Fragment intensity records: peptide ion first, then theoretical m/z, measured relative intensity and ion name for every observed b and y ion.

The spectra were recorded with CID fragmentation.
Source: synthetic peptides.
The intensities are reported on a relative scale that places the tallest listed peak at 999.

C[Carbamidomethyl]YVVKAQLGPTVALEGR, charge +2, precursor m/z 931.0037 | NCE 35
```text
[324.101,68] <b2>
[361.183,13] <y3>
[423.170,397] <b3>
[450.251,4] <y9^2>
[474.267,40] <y4>
[510.271,14] <b9^2>
[522.238,80] <b4>
[545.304,86] <y5>
[570.822,9] <y11^2>
[609.321,11] <b11^2>
[644.373,12] <y6>
[650.333,38] <b5>
[658.855,12] <b12^2>
[670.388,102] <y13^2>
[694.374,15] <b13^2>
[719.922,113] <y14^2>
[721.370,130] <b6>
[745.420,29] <y7>
[769.457,67] <y15^2>
[815.437,6] <b15^2>
[842.473,283] <y8>
[849.429,110] <b7>
[899.495,999] <y9>
[962.513,201] <b8>
[1012.579,334] <y10>
[1019.534,64] <b9>
[1116.587,6] <b10>
[1140.637,281] <y11>
[1211.674,573] <y12>
[1217.635,11] <b11>
[1316.703,37] <b12>
[1339.769,237] <y13>
[1387.740,17] <b13>
[1438.838,77] <y14>
[1500.824,13] <b14>
[1537.906,10] <y15>
[1629.867,35] <b15>
[1686.888,12] <b16>
```

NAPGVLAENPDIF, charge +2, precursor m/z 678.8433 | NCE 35
```text
[279.170,121] <y2>
[283.140,27] <b3>
[340.162,63] <b4>
[394.197,204] <y3>
[439.230,495] <b5>
[491.250,478] <y4>
[552.314,450] <b6>
[605.293,999] <y5>
[623.351,404] <b7>
[734.336,226] <y6>
[752.394,786] <b8>
[805.373,509] <y7>
[866.437,582] <b9>
[918.457,617] <y8>
[963.489,67] <b10>
[1017.525,96] <y9>
[1074.547,12] <y10>
[1078.516,608] <b11>
[1171.599,22] <y11>
[1191.600,829] <b12>
[1242.636,9] <y12>
```

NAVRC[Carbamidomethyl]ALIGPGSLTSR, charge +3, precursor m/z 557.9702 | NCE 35
```text
[175.119,52] <y1>
[182.103,2] <y3^2>
[186.087,52] <b2>
[221.132,13] <b4^2>
[262.151,83] <y2>
[282.161,36] <y5^2>
[285.156,51] <b3>
[301.147,37] <b5^2>
[336.666,22] <b6^2>
[359.198,734] <y7^2>
[363.199,123] <y3>
[387.709,730] <y8^2>
[393.208,220] <b7^2>
[441.257,145] <b4>
[444.251,346] <y9^2>
[449.750,441] <b8^2>
[476.283,178] <y4>
[478.261,999] <b9^2>
[500.793,140] <y10^2>
[526.787,550] <b10^2>
[563.315,65] <y5>
[598.814,168] <b12^2>
[601.287,105] <b5>
[616.327,90] <y12^2>
[620.336,202] <y6>
[655.356,143] <b13^2>
[672.325,129] <b6>
[694.377,153] <y13^2>
[705.880,169] <b14^2>
[717.389,811] <y7>
[743.912,806] <y14^2>
[749.396,101] <b15^2>
[774.410,495] <y8>
[779.430,314] <y15^2>
[785.409,361] <b7>
[887.495,103] <y9>
[898.493,332] <b8>
[955.514,269] <b9>
[1000.579,9] <y10>
[1052.567,12] <b10>
[1071.616,3] <y11>
[1109.588,2] <b11>
```

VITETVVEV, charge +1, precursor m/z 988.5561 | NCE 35
```text
[314.207,73] <b3>
[346.197,11] <y3>
[443.250,30] <b4>
[445.266,27] <y4>
[544.298,133] <b5>
[546.313,55] <y5>
[643.366,910] <b6>
[675.356,40] <y6>
[742.435,968] <b7>
[776.404,82] <y7>
[871.477,999] <b8>
[889.488,15] <y8>
```

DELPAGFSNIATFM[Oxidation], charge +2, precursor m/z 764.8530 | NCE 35
```text
[245.077,102] <b2>
[313.122,132] <y2>
[358.161,156] <b3>
[414.169,155] <y3>
[455.214,36] <b4>
[485.206,235] <y4>
[526.251,87] <b5>
[583.272,103] <b6>
[598.291,187] <y5>
[712.333,255] <y6>
[730.341,999] <b7>
[799.365,914] <y7>
[817.373,171] <b8>
[931.416,119] <b9>
[946.434,134] <y8>
[1003.455,147] <y9>
[1044.500,420] <b10>
[1074.492,44] <y10>
[1115.537,249] <b11>
[1171.545,552] <y11>
[1216.584,170] <b12>
[1284.629,17] <y12>
[1363.653,150] <b13>
```

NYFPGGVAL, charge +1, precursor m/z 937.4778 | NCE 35
```text
[278.114,2] <b2>
[302.207,1] <y3>
[359.229,4] <y4>
[416.250,1] <y5>
[425.182,44] <b3>
[513.303,999] <y6>
[522.235,7] <b4>
[579.256,9] <b5>
[636.278,29] <b6>
[660.372,333] <y7>
[735.346,419] <b7>
[806.383,170] <b8>
[823.435,22] <y8>
```

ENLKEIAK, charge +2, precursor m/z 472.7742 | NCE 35
```text
[147.113,383] <y1>
[218.150,234] <y2>
[243.140,88] <b4^2>
[244.093,379] <b2>
[307.661,38] <b5^2>
[331.234,578] <y3>
[351.231,384] <y6^2>
[357.177,233] <b3>
[364.203,143] <b6^2>
[408.253,999] <y7^2>
[460.277,592] <y4>
[485.272,70] <b4>
[588.372,643] <y5>
[614.314,290] <b5>
[701.456,498] <y6>
[727.398,274] <b6>
[798.436,537] <b7>
[815.499,270] <y7>
```

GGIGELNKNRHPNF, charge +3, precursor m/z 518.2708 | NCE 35
```text
[166.086,30] <y1>
[228.134,28] <b3>
[257.624,2] <y4^2>
[280.129,25] <y2>
[285.156,12] <b4>
[335.675,3] <y5^2>
[377.182,239] <y3>
[385.214,7] <b8^2>
[392.696,7] <y6^2>
[414.198,13] <b5>
[442.235,73] <b9^2>
[456.744,26] <y7^2>
[514.241,1] <y4>
[527.282,8] <b6>
[570.307,124] <y9^2>
[588.815,534] <b11^2>
[634.828,96] <y10^2>
[637.342,54] <b12^2>
[641.325,15] <b7>
[663.339,999] <y11^2>
[670.342,8] <y5>
[694.363,199] <b13^2>
[719.881,123] <y12^2>
[748.392,7] <y13^2>
[769.420,2] <b8>
[784.385,9] <y6>
[883.463,7] <b9>
[1026.523,1] <y8>
[1039.564,2] <b10>
[1139.607,1] <y9>
[1176.623,1] <b11>
```

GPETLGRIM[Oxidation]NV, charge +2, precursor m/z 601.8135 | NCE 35
```text
[232.129,98] <y2>
[284.124,77] <b3>
[353.189,12] <y6^2>
[356.193,20] <b7^2>
[379.165,187] <y3>
[385.172,83] <b4>
[412.735,5] <b8^2>
[460.255,6] <y8^2>
[486.253,84] <b9^2>
[492.249,175] <y4>
[498.256,257] <b5>
[524.776,29] <y9^2>
[543.274,353] <b10^2>
[555.277,41] <b6>
[573.303,39] <y10^2>
[648.350,95] <y5>
[705.371,999] <y6>
[711.378,202] <b7>
[818.455,207] <y7>
[824.462,298] <b8>
[919.503,164] <y8>
[971.498,320] <b9>
[1048.546,26] <y9>
[1085.541,4] <b10>
```

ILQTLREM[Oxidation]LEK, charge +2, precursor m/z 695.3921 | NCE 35
```text
[227.175,130] <b2>
[276.155,164] <y2>
[333.162,2] <y5^2>
[355.234,84] <b3>
[363.237,9] <b6^2>
[389.239,218] <y3>
[411.213,37] <y6^2>
[456.282,59] <b4>
[501.276,146] <b8^2>
[518.279,81] <y8^2>
[536.275,341] <y4>
[557.818,59] <b9^2>
[569.366,57] <b5>
[582.308,766] <y9^2>
[622.339,112] <b10^2>
[638.850,302] <y10^2>
[665.317,643] <y5>
[725.467,200] <b6>
[821.419,268] <y6>
[854.509,488] <b7>
[934.503,168] <y7>
[1001.545,382] <b8>
[1035.550,385] <y8>
[1114.629,487] <b9>
[1163.609,245] <y9>
[1243.672,999] <b10>
[1276.693,10] <y10>
```

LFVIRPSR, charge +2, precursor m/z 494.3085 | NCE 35
```text
[175.119,589] <y1>
[258.156,129] <y4^2>
[261.160,999] <b2>
[262.151,244] <y2>
[314.698,208] <y5^2>
[315.210,208] <b5^2>
[359.204,856] <y3>
[360.228,415] <b3>
[364.232,508] <y6^2>
[407.253,46] <b7^2>
[437.767,759] <y7^2>
[473.312,198] <b4>
[515.305,145] <y4>
[628.389,238] <y5>
[629.413,530] <b5>
[726.466,446] <b6>
[727.457,705] <y6>
[813.498,525] <b7>
[874.526,146] <y7>
```

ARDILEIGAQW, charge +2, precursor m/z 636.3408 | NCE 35
```text
[205.097,123] <y1>
[228.146,8] <b2>
[285.174,2] <b5^2>
[333.156,204] <y2>
[343.172,9] <b3>
[404.193,36] <y3>
[406.237,17] <b7^2>
[434.748,41] <b8^2>
[456.257,135] <b4>
[461.214,400] <y4>
[470.267,153] <b9^2>
[534.296,379] <b10^2>
[569.341,267] <b5>
[574.298,341] <y5>
[698.383,465] <b6>
[703.341,157] <y6>
[811.467,999] <b7>
[816.425,59] <y7>
[868.489,114] <b8>
[929.509,4] <y8>
[939.526,311] <b9>
[1044.536,16] <y9>
[1067.584,503] <b10>
```